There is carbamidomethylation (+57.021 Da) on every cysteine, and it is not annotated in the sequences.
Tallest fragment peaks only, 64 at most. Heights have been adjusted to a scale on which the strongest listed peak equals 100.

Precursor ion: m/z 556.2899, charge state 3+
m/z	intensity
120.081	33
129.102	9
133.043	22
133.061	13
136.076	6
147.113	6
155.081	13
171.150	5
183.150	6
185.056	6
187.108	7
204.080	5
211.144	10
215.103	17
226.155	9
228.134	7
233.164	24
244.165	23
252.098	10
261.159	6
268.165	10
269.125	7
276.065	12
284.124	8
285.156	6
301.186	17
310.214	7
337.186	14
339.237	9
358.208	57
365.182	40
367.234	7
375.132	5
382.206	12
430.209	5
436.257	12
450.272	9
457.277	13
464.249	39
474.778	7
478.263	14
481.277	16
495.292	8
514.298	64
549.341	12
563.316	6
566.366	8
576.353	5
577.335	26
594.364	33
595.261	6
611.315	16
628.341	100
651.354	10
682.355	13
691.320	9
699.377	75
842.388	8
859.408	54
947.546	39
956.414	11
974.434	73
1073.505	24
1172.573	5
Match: INGPLVVDCANGVGGPK
Confidence in the match: near certain, 99%
Modified residues: only the fixed ones | Calculated monoisotopic mass: 1665.8508 Da | Explained intensity: 73% | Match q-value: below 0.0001 | Measured neutral mass: 1665.848 Da
Explained peaks: 147.113 y1; 244.165 y2; 301.186 y3; 358.208 y4; 457.277 y5; 514.298 y6; 628.341 y7; 699.377 y8; 859.408 y9; 430.209 y9++; 974.434 y10; 1073.505 y11; 1172.573 y12; 228.134 b2; 285.156 b3; 382.206 b4; 495.292 b5; 594.364 b6; 129.102 y1-H2O; 226.155 y2-H2O; 611.315 y7-NH3; 682.355 y8-NH3; 842.388 y9-NH3; 365.182 b4-NH3; 478.263 b5-NH3; 576.353 b6-H2O; 577.335 b6-NH3; 566.366 a6; 155.081 int GP; 183.150 int PL-CO; 187.108 int VD-CO; 211.144 int PL; 215.103 int VD; 268.165 int GPL; 269.125 int NGP; 276.065 int DC; 310.214 int PLV; 367.234 int GPLV; 375.132 int VDC; 133.043 imm(C(cam))

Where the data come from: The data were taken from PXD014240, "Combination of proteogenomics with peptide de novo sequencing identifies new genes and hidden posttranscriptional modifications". Source organism: Sordaria macrospora. Proteogenomics study refining the genome annotation of the model fungus Sordaria macrospora by combining database searches, six-frame translation and de novo peptide sequencing. Wild-type mycelium was grown in different media (BMM, CM, SWG) and for different times (2 to 7 days) to cover developmental and physiological states, including detection of A-to-I RNA editing events. The sample: strain: R19027 (wild type); genotype: wild type; genome: PRJNA391581; material: mycelium; time: 7 days; medium: BMM liquid medium; method: trypsin digestion, pH 8. Digested with trypsin.